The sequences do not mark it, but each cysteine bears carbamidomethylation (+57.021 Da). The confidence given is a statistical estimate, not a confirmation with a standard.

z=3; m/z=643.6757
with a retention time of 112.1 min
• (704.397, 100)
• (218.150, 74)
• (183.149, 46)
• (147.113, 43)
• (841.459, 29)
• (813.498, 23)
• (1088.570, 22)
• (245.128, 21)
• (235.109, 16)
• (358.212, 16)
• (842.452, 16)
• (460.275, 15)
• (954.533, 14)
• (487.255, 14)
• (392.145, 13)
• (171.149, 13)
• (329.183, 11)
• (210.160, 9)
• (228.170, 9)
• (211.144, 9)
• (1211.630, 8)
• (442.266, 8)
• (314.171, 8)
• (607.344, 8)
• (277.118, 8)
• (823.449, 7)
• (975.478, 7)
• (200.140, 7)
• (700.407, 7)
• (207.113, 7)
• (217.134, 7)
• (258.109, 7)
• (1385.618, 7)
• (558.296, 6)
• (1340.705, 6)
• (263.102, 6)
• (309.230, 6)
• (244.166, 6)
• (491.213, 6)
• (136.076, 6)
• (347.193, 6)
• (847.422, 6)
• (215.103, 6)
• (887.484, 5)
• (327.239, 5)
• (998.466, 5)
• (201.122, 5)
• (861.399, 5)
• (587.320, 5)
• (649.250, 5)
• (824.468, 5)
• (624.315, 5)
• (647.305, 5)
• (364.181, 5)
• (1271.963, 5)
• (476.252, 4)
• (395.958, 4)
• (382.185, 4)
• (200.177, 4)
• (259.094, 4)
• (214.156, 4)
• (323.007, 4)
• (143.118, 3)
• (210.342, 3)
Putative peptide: KVVDFEEQLHPFLEAK, confident
Intensity explained: 73%; Protein: ATP synthase subunit alpha (atpA, P55987); Measured neutral mass: 1928.005 Da; Order not fixed by the main ion series: K1-V2, F5-E6
Matched peaks: 147.113 y1, 200.140 y2-H2O, 200.177 a2, 201.122 y2-NH3, 210.160 b2-H2O, 211.144 b2-NH3, 215.103 int(VD), 217.134 int(PF-CO), 218.150 y2, 228.170 b2, 235.109 int(DF-CO), 245.128 int(PF), 258.109 int(EQ), 259.094 int(EE), 263.102 int(DF), 277.118 int(FE), 309.230 b3-H2O, 314.171 int(VVD), 327.239 b3, 329.183 y3-H2O, 347.193 y3, 358.212 int(PFL), 382.185 int(HPF), 392.145 int(DFE), 442.266 b4, 460.275 y4, 487.255 int(PFLE), 491.213 int(VDFE), 558.296 int(PFLEA), 607.344 y5, 704.397 y6, 823.449 y7-H2O, 841.459 y7, 847.422 b7, 954.533 y8, 975.478 b8, 1088.570 b9, 1211.630 y10

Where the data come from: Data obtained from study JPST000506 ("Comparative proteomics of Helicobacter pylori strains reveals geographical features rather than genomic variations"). Conditions of this sample: organism: Helicobacter pylori. The protein sample was treated with trypsin for digestion.